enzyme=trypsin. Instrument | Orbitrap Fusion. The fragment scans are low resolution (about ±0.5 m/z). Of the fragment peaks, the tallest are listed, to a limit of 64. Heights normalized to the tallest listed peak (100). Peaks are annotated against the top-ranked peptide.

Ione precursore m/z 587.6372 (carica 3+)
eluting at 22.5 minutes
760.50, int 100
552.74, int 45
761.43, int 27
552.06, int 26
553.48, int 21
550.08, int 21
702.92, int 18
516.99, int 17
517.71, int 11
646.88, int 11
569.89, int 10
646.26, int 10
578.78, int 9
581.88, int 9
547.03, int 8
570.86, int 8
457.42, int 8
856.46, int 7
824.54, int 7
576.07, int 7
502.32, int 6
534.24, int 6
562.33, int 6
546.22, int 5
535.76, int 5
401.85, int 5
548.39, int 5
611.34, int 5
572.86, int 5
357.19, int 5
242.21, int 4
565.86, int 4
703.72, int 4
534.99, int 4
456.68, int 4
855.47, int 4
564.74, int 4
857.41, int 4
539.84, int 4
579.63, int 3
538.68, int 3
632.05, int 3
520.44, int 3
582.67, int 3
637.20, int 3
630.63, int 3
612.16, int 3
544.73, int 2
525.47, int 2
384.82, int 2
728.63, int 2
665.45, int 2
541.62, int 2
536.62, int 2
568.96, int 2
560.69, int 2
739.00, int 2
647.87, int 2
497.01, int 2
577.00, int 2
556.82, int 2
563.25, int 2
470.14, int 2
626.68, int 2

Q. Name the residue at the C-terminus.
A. R, that is, arginine.

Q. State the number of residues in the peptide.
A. Number of residues: 16.

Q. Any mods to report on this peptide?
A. None.

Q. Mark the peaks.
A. y5 = 502.32; y6 = 665.45; y12++ = 646.26; y13++ = 702.92; y14++ = 760.50; y15+++ = 550.08; b2 = 242.21; b3 = 357.19; precursor-H2O+++ = 581.88

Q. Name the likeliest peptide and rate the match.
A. IKDIAESTTHYAANAR
Probability correct: 0.99

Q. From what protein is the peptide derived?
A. Uncharacterized protein (PTZ04_00230, A0ABT5UM96), residues 34 to 49; it is shared, with other genes numbering 1.

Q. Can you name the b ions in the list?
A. b2 and b3.